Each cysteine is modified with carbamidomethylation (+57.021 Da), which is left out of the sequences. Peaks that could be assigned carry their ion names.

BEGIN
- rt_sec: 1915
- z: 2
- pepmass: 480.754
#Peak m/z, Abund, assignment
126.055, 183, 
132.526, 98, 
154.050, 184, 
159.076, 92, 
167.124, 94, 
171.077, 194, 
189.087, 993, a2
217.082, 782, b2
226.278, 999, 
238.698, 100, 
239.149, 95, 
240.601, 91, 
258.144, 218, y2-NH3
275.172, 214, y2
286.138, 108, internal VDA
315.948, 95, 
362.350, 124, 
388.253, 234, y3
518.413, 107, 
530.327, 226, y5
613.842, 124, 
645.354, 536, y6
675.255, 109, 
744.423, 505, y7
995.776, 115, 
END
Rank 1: SEVDAAIQK
Reliability: confident, 99%
Next best: -
PTMs: none; Chemical formula: C40H69N11O16; Calculated mass: 959.4924 Da; Explained intensity: 58%; Backbone bonds with an ion: 5 of 8; Order not shown by the fragments: S1-E2, Q8-K9

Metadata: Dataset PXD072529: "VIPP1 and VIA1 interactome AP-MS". The study's record names Synechocystis sp. PCC 6803 and Chlamydomonas reinhardtii. Sample details: extract: co-immunoprecipitation eluate, in-gel trypsin digest. Protein cleavage by trypsin. Which fragmentation method? HCD.